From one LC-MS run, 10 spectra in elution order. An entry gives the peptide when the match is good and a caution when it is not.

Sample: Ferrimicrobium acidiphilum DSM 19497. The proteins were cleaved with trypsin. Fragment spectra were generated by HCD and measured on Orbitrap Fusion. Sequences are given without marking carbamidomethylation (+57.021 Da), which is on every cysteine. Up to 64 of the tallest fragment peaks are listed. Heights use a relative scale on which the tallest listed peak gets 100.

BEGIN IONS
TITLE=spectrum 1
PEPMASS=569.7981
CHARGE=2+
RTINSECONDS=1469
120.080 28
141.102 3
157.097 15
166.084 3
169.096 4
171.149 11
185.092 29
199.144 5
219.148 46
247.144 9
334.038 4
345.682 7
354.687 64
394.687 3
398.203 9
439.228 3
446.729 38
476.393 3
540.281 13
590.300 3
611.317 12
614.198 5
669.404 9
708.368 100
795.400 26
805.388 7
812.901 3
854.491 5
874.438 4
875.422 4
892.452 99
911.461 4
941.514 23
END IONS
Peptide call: no peptide assigned

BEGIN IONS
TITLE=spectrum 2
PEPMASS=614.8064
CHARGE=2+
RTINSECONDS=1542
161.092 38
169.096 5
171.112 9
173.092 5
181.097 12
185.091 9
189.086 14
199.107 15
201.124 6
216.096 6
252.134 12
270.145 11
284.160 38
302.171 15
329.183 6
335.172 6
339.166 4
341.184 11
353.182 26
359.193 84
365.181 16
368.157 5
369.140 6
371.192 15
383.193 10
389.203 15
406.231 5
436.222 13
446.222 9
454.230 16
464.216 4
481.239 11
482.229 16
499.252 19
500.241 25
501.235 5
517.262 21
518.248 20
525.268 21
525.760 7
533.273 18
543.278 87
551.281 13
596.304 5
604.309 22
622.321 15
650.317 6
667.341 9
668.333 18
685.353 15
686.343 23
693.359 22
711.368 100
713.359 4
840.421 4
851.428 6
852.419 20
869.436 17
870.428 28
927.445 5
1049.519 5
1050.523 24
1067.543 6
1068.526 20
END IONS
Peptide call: unknown

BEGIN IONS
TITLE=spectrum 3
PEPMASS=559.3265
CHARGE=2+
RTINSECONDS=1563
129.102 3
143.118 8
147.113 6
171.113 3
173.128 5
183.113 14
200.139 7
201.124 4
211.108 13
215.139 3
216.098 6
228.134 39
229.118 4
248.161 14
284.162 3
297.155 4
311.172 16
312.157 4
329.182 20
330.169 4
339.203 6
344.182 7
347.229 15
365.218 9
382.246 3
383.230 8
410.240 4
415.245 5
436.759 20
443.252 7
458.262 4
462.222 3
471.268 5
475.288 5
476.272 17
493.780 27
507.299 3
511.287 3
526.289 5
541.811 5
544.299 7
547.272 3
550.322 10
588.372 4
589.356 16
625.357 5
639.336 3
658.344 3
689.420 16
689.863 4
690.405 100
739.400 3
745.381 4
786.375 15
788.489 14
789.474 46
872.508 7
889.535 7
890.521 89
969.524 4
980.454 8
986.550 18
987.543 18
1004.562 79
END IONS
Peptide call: ISAASIDLISK
Posterior probability: 0.30
Fragment assignments:
1004.562: y10
493.780: y10-H2O++
987.543: y10-NH3
986.550: y10-H2O
347.229: y3
183.113: b2-H2O
550.322: p-H2O++
147.113: y1
173.128: a2
201.124: b2
129.102: y1-H2O
658.344: b7
Probable co-eluting peptide: INTVTIQVTK (2+), giving b2 228.134, y2 248.161, b3 329.182, y4 475.288, y5 588.372, y6 689.420, y7 788.489, y8 889.535

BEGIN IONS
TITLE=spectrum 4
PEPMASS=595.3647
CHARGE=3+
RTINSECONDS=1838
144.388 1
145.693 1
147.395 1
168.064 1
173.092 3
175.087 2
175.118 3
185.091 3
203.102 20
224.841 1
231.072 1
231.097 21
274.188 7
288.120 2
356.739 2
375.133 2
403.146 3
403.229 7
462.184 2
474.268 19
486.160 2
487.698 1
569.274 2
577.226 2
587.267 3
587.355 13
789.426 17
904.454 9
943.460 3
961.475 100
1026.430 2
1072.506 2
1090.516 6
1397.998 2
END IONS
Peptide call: no confident match

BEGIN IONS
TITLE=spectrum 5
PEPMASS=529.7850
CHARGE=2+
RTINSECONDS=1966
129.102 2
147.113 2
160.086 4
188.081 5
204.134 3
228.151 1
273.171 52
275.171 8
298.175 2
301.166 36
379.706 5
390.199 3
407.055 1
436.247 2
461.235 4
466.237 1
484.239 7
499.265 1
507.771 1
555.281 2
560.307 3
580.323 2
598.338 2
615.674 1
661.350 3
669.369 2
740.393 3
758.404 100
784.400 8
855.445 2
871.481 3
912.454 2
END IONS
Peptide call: no confident match

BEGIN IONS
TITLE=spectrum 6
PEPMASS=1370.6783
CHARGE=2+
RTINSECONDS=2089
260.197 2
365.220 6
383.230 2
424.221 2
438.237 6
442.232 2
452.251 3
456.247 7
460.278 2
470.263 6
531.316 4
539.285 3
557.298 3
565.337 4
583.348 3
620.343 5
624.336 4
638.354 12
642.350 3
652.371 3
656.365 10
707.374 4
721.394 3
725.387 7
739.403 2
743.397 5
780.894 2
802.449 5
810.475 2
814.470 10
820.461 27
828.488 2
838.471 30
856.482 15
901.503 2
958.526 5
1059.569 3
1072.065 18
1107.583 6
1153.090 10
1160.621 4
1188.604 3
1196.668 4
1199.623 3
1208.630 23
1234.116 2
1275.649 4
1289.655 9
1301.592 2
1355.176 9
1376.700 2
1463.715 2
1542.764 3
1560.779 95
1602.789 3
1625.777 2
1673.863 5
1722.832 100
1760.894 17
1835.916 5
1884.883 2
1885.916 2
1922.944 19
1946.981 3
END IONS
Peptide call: unassigned

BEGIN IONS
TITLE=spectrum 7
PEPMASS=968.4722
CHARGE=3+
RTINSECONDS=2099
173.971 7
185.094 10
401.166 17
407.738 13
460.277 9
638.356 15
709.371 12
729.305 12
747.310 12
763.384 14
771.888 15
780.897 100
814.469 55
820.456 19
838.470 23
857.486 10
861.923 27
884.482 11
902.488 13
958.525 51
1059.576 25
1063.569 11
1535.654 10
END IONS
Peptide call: no confident match

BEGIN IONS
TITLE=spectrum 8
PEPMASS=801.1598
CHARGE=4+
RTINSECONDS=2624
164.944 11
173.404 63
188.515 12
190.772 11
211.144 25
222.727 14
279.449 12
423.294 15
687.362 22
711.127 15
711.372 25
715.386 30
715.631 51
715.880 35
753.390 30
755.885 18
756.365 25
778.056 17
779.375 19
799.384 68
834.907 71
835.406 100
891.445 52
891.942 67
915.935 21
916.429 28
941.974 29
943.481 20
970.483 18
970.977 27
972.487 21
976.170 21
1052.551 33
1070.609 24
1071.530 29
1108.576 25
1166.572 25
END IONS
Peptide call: unidentified

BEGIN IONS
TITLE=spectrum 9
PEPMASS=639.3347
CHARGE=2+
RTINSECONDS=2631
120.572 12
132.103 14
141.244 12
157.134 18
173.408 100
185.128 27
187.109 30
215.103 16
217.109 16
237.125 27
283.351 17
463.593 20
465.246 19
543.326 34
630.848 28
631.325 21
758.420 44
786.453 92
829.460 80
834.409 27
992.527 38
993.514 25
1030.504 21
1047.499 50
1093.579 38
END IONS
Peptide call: no reliable match

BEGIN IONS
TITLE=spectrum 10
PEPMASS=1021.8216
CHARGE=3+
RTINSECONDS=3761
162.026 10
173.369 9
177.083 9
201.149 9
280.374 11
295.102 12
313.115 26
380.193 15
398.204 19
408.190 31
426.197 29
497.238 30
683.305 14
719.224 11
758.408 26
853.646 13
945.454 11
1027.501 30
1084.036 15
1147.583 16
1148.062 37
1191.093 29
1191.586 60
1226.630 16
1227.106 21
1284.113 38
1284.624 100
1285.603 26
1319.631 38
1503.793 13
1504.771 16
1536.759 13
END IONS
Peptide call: no reliable match